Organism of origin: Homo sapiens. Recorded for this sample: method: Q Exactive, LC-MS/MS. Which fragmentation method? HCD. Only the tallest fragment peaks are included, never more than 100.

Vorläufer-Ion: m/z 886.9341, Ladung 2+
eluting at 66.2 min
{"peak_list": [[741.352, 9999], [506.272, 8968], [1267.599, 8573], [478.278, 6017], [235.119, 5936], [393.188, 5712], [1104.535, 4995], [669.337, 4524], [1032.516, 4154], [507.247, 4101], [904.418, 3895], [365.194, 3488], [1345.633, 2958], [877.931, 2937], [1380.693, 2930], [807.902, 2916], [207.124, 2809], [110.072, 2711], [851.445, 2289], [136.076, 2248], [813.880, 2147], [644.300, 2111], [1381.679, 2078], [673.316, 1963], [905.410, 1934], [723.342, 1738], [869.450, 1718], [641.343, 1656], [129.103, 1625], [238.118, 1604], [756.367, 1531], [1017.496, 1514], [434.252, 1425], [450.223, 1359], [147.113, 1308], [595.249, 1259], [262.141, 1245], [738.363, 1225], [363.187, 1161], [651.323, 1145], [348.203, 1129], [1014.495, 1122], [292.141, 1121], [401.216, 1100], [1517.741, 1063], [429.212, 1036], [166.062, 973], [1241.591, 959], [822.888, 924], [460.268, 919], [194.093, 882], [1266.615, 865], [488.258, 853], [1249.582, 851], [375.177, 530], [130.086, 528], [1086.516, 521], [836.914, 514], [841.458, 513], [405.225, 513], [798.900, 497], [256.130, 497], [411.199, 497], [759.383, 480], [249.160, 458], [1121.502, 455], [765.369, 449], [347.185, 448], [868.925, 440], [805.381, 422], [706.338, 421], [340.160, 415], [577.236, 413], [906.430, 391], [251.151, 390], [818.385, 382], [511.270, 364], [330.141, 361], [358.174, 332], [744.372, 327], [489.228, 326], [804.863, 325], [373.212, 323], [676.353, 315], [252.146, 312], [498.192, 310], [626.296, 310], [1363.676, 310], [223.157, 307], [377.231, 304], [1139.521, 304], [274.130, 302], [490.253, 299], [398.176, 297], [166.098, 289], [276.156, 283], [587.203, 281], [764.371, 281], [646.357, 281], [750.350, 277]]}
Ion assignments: imm(H) (110.07) | y1-H2O (129.10) | y1-NH3 (130.09) | imm(Y) (136.08) | y1 (147.11) | internal PH-CO (207.12) | internal HL-CO (223.16) | internal PH (235.12) | b3-H2O (238.12) | internal HL (251.15) | b3 (256.13) | y2 (262.14) | internal GPH (292.14) | internal PHL (348.20) | y3 (363.19) | a4 (365.19) | b4-H2O (375.18) | b4 (393.19) | internal GPHL (405.23) | y4 (450.22) | a5 (478.28) | b5-H2O (488.26) | y5-H2O (489.23) | b5 (506.27) | y5 (507.25) | internal PHLY (511.27) | internal PHGSTD (595.25) | y6-H2O (626.30) | a6 (641.34) | y6 (644.30) | b6-H2O (651.32) | b6 (669.34) | y7-H2O (723.34) | b7-H2O (738.36) | y7 (741.35) | b7 (756.37) | y13^2+ (759.38) | y14-H2O^2+ (798.90) | y14^2+ (807.90) | b15^2+ (813.88) | a8 (841.46) | b8-H2O (851.45) | b8 (869.45) | prec-H2O^2+ (877.93) | y8 (904.42) | b9-H2O (1014.50) | y9 (1017.50) | b9 (1032.52) | y10-H2O (1086.52) | y10 (1104.54) | y11-H2O (1249.58) | b11 (1266.62) | y11 (1267.60) | y12-NH3 (1363.68) | y12 (1380.69) | y13 (1517.74)
Rank 1: TGPHLYSIYPHGSTDK
Est. probability: 0.99
Alternative assignments: none
Mass error: +0.4 ppm
Matched intensity: 82%
Protein: Proteasome subunit beta type-7 (PSMB7, Q99436)
Location: 149-164
Observed mass: 1771.854 Da
Order not shown by the fragments: T1-G2